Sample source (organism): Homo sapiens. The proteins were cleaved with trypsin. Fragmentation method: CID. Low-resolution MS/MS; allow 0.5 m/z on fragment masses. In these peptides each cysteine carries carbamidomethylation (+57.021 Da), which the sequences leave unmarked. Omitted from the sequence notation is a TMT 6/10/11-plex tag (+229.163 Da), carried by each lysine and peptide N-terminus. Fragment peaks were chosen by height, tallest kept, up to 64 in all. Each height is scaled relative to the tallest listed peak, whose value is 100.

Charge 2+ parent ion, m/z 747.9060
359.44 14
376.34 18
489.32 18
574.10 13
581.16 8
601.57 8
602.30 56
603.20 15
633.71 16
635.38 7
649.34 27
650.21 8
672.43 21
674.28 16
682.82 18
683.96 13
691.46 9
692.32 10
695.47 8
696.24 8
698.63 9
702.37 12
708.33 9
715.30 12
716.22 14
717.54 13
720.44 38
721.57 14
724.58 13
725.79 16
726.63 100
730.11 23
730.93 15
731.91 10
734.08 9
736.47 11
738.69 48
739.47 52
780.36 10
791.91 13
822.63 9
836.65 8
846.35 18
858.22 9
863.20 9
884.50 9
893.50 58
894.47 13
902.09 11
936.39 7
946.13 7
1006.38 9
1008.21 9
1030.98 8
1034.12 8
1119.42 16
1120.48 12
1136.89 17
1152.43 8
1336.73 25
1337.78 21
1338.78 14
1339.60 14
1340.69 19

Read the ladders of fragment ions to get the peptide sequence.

The 2+ precursor ion, m/z 747.9060, has neutral mass 1493.797 Da.

y series | from C-terminus | start H2O + H+ (19.018):
y1 376.34: +357.32 = K(+229.16)
y2 489.32: +112.98 = L/I
y3 649.34: +160.02 = C(+57.02)
y4 780.36: +131.02 = M
y5 893.50: +113.14 = L/I
Final y -> MH+: 601.30 = a mass that would fit W + W, after taking off the terminal +229.16

Stepping through the b ions from the N-terminus, beginning from a proton (1.007):
b? 602.30: +601.29 = a mass that would fit W + W, after taking off the terminal +229.16
b? 715.30: +113.00 = L/I
b? 846.35: +131.05 = M
b? 1006.38: +160.03 = C(+57.02)
b? 1119.42: +113.04 = L/I
End of the b ladder to MH+ - H2O: 357.37 = K(+229.16)

Reading, N- to C-terminus: (601.29 Da)LMCLK (unresolved stretches are given as masses). Any L could be I.

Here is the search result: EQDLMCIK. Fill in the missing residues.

[TMT6plex]-EQD accounts for the 601.29 gap (calc. 601.291).
Whole peptide: calculated 1493.799 Da, measured 1493.797.

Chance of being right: 98%
Matched peaks: 376.34: y1+; 489.32: y2+; 602.30: b3+; 603.20: b3+ isotope; 649.34: y3+; 650.21: y3+ isotope; 715.30: b4+; 738.69: precursor-H2O++; 780.36: y4+; 846.35: b5+; 893.50: y5+; 894.47: y5+ isotope; 1006.38: b6+; 1119.42: b7+; 1120.48: b7+ isotope